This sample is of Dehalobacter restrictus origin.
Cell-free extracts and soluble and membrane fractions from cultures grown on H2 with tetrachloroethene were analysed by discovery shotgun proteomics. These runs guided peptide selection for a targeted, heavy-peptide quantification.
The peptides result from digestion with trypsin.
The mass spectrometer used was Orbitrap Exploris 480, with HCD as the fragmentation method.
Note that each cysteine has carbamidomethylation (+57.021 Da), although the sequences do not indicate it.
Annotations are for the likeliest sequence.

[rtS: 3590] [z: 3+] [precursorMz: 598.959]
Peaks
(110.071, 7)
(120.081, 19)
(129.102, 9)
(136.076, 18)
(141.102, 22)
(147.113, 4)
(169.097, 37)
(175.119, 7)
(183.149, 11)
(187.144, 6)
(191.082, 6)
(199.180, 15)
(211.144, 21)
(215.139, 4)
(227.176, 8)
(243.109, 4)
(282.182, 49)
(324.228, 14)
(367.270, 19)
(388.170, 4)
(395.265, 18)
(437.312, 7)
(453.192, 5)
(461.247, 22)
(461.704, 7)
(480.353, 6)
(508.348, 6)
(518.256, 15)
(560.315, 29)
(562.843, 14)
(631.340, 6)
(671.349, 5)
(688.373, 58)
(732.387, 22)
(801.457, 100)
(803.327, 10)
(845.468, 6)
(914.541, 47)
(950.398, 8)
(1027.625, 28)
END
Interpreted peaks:
147.113: y1 +K
518.256: y4 +NQE
631.340: y5 +I
732.387: y6 +T
845.468: y7 +I
803.327: b6
950.398: b7 +F
129.102: y1-H2O
453.192: a3
110.071: imm H
120.081: imm F
136.076: imm Y
First choice: YWMHNAFITINQEK
Assignment confidence: 0.90
Not ruled out: none found
Chemical formula: C83H119N21O22S; Protein: Cysteine--tRNA ligase (cysS, A0A857DGE8); Neutral mass: 1793.855 Da